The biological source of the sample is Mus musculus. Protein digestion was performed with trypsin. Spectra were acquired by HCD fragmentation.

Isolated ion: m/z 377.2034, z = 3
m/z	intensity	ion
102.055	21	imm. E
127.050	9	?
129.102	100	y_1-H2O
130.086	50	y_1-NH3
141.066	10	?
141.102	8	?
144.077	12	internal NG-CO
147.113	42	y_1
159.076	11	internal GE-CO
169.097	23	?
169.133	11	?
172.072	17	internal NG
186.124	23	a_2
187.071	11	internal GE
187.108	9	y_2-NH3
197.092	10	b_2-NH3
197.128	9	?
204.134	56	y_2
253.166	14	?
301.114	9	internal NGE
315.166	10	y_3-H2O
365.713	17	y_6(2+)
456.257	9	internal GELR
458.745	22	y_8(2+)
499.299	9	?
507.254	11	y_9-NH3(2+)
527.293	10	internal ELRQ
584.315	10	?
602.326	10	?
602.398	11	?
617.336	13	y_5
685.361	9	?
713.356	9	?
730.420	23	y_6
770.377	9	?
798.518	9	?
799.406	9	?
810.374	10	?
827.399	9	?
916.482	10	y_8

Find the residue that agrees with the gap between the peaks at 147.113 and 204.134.
The peaks are 57.021 apart, matching glycine (G) with residue mass 57.021.

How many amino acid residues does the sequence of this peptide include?
10 residues in total.

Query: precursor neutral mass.
First m/z − 1.00728, then × 3: 1128.588 Da.

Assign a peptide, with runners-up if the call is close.
VNGELRQEGK
How sure: very strong